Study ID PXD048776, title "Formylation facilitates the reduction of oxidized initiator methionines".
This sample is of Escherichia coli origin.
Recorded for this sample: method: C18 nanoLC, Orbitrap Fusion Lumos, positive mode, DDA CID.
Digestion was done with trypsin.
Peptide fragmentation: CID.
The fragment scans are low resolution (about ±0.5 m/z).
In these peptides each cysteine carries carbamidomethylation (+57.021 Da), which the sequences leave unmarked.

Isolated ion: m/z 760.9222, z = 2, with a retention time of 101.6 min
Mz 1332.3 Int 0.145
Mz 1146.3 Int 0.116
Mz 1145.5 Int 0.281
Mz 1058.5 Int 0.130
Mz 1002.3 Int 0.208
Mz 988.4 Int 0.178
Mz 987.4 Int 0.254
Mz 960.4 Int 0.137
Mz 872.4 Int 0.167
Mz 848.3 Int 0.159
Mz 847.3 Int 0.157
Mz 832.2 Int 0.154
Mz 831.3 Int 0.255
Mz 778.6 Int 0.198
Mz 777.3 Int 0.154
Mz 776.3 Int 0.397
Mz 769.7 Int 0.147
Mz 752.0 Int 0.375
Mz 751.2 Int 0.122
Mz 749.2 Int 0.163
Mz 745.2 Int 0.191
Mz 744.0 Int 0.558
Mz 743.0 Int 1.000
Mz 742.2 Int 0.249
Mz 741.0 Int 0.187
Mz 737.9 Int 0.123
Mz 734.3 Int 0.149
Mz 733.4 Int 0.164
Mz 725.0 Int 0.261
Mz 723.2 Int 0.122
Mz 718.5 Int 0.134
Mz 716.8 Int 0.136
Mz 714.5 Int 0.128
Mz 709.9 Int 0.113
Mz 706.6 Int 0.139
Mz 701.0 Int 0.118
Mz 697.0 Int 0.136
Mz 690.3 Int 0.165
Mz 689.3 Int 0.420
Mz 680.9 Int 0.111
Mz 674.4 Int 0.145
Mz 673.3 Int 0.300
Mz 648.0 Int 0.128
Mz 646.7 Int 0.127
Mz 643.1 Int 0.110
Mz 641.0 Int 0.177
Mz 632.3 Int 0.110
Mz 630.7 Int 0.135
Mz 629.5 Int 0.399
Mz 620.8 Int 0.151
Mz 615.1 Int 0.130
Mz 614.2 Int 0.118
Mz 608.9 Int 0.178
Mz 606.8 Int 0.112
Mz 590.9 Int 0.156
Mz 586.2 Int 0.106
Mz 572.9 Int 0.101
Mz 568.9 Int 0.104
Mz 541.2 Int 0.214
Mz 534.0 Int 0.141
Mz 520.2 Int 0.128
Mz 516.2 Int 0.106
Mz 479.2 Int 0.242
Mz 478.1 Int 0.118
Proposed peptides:
* YVLSADIW[Dioxidation]PLLAK - 0.80
Neutral mass: 1519.830 Da
Peak identities: 516.2 -> b(5)-H2O | 534.0 -> b(5) | 541.2 -> y(5) | 629.5 -> y(11)++ | 752.0 -> precursor-H2O++ | 872.4 -> y(7) | 987.4 -> y(8) | 988.4 -> y(8) M+1 | 1058.5 -> y(9) | 1145.5 -> y(10) | 1146.3 -> y(10) M+1